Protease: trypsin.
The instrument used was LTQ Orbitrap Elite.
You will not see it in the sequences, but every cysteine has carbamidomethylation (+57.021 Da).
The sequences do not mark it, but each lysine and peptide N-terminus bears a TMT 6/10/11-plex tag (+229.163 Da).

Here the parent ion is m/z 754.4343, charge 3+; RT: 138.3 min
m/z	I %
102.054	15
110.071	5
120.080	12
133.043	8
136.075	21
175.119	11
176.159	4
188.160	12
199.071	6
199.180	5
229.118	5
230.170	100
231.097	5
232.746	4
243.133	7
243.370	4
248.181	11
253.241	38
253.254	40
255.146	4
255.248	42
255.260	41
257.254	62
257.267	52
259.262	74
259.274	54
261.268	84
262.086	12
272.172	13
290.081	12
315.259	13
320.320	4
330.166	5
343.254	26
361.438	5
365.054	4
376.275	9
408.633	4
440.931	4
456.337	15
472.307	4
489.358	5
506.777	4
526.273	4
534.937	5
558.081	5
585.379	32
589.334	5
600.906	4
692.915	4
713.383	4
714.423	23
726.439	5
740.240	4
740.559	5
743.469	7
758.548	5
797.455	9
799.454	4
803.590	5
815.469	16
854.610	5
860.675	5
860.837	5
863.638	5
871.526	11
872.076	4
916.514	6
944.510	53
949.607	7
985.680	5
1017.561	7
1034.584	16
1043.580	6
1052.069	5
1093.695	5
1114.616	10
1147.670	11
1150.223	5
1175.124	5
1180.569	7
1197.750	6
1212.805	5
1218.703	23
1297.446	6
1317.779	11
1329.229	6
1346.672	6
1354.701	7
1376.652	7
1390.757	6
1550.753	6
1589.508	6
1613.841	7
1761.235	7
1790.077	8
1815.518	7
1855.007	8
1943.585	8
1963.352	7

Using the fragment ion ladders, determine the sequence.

At charge 3+, a precursor m/z of 754.4343 gives a neutral mass of 2260.281 Da.

y ions, from the C-terminus, starting at water plus a proton (19.018):
y1 175.119: +156.101 = R
y2 272.172: +97.053 = P
y4 743.469: +471.297 = a gap, perhaps K(+229.16) + N
y5 871.526: +128.057 = Q
y6 1034.584: +163.058 = Y
y7 1147.670: +113.086 = L/I
y8 1218.703: +71.033 = A
y9 1317.779: +99.076 = V
Delta mass, final y ion to intact peptide (MH+): 943.51 = residues left unassigned

b ions: N-terminus first, starting mass one proton (1.007):
b1 343.254: +342.247 = L/I with the terminal +229.16
b2 456.337: +113.083 = L/I
b3 585.379: +129.042 = E
b4 714.423: +129.044 = E
b5 815.469: +101.046 = T
b6 944.510: +129.041 = E
b7 1043.580: +99.070 = V
b8 1114.616: +71.036 = A
b10 1390.757: +276.141 = a gap, perhaps L/I + Y

Partial sequence: LLEETEVALYQ[471.297 Da]PR. Mass does not tell L from I, so L stands for either.

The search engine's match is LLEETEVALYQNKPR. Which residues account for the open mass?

471.297 Da is NK(tmt), whose residues add up to 471.301.
The peptide's calculated mass is 2260.283 Da.

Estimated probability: 0.99
Marked peaks: y(1)+ (175.119) | y(2)+ (272.172) | y(4)+ (743.469) | y(5)+ (871.526) | y(6)+ (1034.584) | y(7)+ (1147.670) | y(8)+ (1218.703) | y(9)+ (1317.779) | b(1)+ (343.254) | b(2)+ (456.337) | b(3)+ (585.379) | b(4)+ (714.423) | b(5)+ (815.469) | b(6)+ (944.510) | b(7)+ (1043.580) | b(8)+ (1114.616) | b(10)+ (1390.757) | y(2)-NH3+ (255.146) | y(4)-NH3+ (726.439) | y(6)-NH3+ (1017.561) | b(5)-H2O+ (797.455) | a(1)+ (315.259) | a(6)+ (916.514) | int(TEV) (330.166) | imm E (102.054) | imm Y (136.075) | cleaved tag (230.170)